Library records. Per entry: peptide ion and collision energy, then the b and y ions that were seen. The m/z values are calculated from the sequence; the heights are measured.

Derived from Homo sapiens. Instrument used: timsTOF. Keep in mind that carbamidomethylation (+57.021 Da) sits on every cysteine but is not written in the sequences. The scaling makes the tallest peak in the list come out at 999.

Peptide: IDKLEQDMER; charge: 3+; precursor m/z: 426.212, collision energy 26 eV
304.162 / 481 <y2>
357.213 / 729 <b3>
435.202 / 525 <y3>
524.758 / 598 <y8²⁺>
550.229 / 999 <y4>
582.272 / 970 <y9²⁺>
599.340 / 408 <b5>
678.288 / 292 <y5>
807.330 / 722 <y6>
920.414 / 525 <y7>

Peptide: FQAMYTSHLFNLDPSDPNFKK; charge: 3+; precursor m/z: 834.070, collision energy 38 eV
276.134 / 448 <b2>
347.171 / 606 <b3>
466.745 / 442 <y8²⁺>
478.212 / 229 <b4>
483.711 / 508 <b8²⁺>
540.253 / 475 <b9²⁺>
633.372 / 999 <y5>
670.808 / 377 <b11²⁺>
748.399 / 268 <y6>
767.899 / 382 <y13²⁺>
784.864 / 207 <b13²⁺>
833.390 / 715 <b14²⁺>
835.431 / 371 <y7>
879.944 / 289 <y15²⁺>
932.484 / 262 <y8>
934.420 / 306 <b16²⁺>
966.414 / 535 <b8>
1012.000 / 295 <y17²⁺>
1047.510 / 371 <y9>
1077.520 / 502 <y18²⁺>
1113.038 / 295 <y19²⁺>
1177.549 / 224 <b20²⁺>
1226.566 / 147 <b10>
1340.609 / 180 <b11>
1421.706 / 213 <y12>
1568.720 / 49 <b13>

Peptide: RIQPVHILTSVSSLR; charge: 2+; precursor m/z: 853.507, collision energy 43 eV
270.192 / 341 <b2>
375.235 / 961 <y3>
594.372 / 885 <b5>
731.431 / 670 <b6>
749.415 / 999 <y7>
844.515 / 797 <b7>
975.583 / 632 <y9>
1112.642 / 329 <y10>
1436.822 / 721 <y13>

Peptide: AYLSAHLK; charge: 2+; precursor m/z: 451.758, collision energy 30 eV
235.108 / 562 <b2>
260.197 / 734 <y2>
397.256 / 509 <y3>
468.293 / 529 <y4>
555.325 / 999 <y5>
643.320 / 152 <b6>
668.409 / 807 <y6>
831.472 / 60 <y7>

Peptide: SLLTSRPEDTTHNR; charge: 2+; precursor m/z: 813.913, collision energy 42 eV
628.316 / 513 <y5>
743.343 / 999 <y6>
884.484 / 364 <b8>
969.438 / 756 <y8>
999.511 / 945 <b9>
1452.708 / 149 <b13>

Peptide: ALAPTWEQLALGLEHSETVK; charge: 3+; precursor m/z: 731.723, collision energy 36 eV
185.128 / 37 <b2>
256.166 / 273 <b3>
347.229 / 266 <y3>
350.685 / 344 <y6²⁺>
353.218 / 254 <b4>
415.206 / 251 <y7²⁺>
454.266 / 202 <b5>
471.748 / 554 <y8²⁺>
476.271 / 277 <y4>
500.259 / 86 <y9²⁺>
556.801 / 419 <y10²⁺>
563.304 / 569 <y5>
592.320 / 595 <y11²⁺>
640.345 / 367 <b6>
648.862 / 670 <y12²⁺>
700.362 / 928 <y6>
712.891 / 647 <y13²⁺>
769.388 / 385 <b7>
777.412 / 674 <y14²⁺>
829.405 / 576 <y7>
870.452 / 771 <y15²⁺>
897.446 / 123 <b8>
920.976 / 696 <y16²⁺>
942.489 / 404 <y8>
969.502 / 943 <y17²⁺>
999.511 / 999 <y9>
1005.021 / 902 <y18²⁺>
1010.531 / 172 <b9>
1112.595 / 400 <y10>
1183.632 / 206 <y11>
1296.716 / 138 <y12>
1424.774 / 247 <y13>
1553.817 / 183 <y14>

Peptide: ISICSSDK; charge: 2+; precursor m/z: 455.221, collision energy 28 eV
349.172 / 509 <y3>
436.204 / 276 <y4>
596.234 / 588 <y5>
709.319 / 270 <y6>
796.351 / 999 <y7>

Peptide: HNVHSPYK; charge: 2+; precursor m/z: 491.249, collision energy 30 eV
351.178 / 786 <b3>
407.229 / 733 <y3>
488.236 / 386 <b4>
575.268 / 719 <b5>
631.320 / 120 <y5>
730.388 / 639 <y6>
835.385 / 999 <b7>
844.431 / 666 <y7>

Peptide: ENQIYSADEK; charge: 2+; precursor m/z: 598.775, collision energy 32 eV
276.155 / 516 <y2>
372.151 / 445 <b3>
391.182 / 503 <y3>
462.219 / 420 <y4>
549.251 / 999 <y5>
712.315 / 611 <y6>
735.331 / 318 <b6>
825.399 / 706 <y7>
921.395 / 490 <b8>
953.457 / 573 <y8>
1050.438 / 235 <b9>

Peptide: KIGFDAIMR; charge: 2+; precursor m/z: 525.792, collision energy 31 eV
242.186 / 235 <b2>
306.159 / 179 <y2>
605.308 / 179 <y5>
632.340 / 473 <b6>
752.376 / 245 <y6>
809.397 / 999 <y7>
922.482 / 571 <y8>

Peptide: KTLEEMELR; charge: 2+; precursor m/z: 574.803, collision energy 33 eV
548.286 / 350 <y4>
677.329 / 237 <y5>
806.371 / 648 <y6>
861.402 / 999 <b7>
919.455 / 202 <y7>
974.486 / 79 <b8>
1020.503 / 964 <y8>

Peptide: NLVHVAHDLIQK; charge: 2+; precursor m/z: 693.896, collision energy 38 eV
275.171 / 88 <y2>
464.262 / 937 <b4>
501.340 / 460 <y4>
563.330 / 601 <b5>
616.366 / 398 <y5>
753.425 / 159 <y6>
824.462 / 866 <y7>
886.453 / 999 <b8>
923.531 / 248 <y8>
999.537 / 451 <b9>
1060.590 / 619 <y9>
1112.621 / 407 <b10>
1159.658 / 292 <y10>

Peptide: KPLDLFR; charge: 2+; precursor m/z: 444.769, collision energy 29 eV
435.271 / 999 <y3>
550.298 / 491 <y4>
663.382 / 324 <y5>
714.419 / 430 <b6>
760.435 / 666 <y6>